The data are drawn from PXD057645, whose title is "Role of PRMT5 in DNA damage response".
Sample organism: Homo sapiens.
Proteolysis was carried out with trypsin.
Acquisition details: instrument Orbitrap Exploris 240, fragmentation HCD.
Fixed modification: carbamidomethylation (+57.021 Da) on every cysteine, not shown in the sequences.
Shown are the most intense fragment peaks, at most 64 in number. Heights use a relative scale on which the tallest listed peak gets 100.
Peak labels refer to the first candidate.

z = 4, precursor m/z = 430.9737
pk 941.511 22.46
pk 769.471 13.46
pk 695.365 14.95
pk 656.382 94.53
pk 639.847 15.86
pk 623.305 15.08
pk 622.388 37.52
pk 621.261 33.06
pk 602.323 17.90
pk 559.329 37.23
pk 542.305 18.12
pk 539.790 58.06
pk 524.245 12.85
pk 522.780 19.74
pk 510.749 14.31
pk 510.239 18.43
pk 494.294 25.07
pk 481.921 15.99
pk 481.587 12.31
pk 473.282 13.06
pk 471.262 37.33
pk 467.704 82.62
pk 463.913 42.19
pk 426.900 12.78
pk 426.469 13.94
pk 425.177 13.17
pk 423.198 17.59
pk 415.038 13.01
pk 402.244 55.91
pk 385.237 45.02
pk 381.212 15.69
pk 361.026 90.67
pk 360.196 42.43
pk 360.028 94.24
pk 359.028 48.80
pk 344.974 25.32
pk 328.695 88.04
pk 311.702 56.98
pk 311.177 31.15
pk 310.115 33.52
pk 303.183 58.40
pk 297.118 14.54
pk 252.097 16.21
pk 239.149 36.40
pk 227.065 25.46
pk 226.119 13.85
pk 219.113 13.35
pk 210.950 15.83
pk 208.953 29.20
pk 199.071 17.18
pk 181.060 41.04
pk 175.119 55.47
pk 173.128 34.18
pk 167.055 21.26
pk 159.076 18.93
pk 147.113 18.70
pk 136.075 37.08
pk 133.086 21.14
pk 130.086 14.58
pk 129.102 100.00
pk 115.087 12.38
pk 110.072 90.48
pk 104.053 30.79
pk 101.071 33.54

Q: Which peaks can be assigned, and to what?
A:
y1 +R	175.119
y4 +QKQ	559.329
y5 +P	656.382
y5++	328.695
y6 +I	769.471
y6++	385.237
y8 +GD	941.511
y8++	471.262
y9++ +H	539.790
y9+++	360.196
y11++ +SL	639.847
y11+++	426.900
y4-NH3	542.305
y12-NH3++	695.365
b2-NH3	227.065
b3-H2O	297.118
b4-H2O	425.177
b9-H2O++	467.704
b10-H2O++	524.245
a1	101.071
parent-H2O++++	426.469
internal PQ	226.119
internal HGD	310.115
internal LHGD	423.198
imm H	110.072

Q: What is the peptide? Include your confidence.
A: QDAQSLHGDIPQKQR
Reliability: confident, 99%

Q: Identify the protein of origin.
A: Nucleolar RNA helicase 2 (DDX21, Q9NR30), residues 462 to 476.

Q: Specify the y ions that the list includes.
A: y1, y4, y5, y6, y8, y9 and y11.

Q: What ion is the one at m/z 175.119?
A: The annotation at m/z 175.119 is y1, which stands for the last residue (R), charge 1+.

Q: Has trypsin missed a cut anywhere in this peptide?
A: 1 (after K13).